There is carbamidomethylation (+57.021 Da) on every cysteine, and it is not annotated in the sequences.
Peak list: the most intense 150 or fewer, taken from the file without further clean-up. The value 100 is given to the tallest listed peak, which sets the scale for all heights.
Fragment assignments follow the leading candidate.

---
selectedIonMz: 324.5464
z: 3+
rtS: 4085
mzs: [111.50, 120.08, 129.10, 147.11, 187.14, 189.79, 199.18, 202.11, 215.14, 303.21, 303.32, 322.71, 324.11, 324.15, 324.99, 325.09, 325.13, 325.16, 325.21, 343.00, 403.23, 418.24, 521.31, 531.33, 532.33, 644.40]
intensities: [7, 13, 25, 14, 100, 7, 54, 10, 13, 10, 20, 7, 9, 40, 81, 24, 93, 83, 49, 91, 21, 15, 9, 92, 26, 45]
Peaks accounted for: y1-H2O = 129.10; y1 = 147.11; internal LT-CO = 187.14; a2 = 199.18; internal LT = 215.14; y2 = 303.21; y5++ = 322.71; y3 = 418.24; y4 = 531.33; y4 M+1 = 532.33; y5 = 644.40
Suggested sequence: LLTIIDRK - secure, 98%
Error: -0.1 ppm; Explained intensity: 42%; Backbone bonds with an ion: 5 of 7; Protein: Cell division protein FtsZ (ftsZ, B9L9R7); Measured neutral mass: 970.617 Da; Order taken from the database: L1-T3

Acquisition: Derived from Nautilia sp. PV-1. Proteolytic enzyme: trypsin. The spectra were recorded on Q Exactive HF.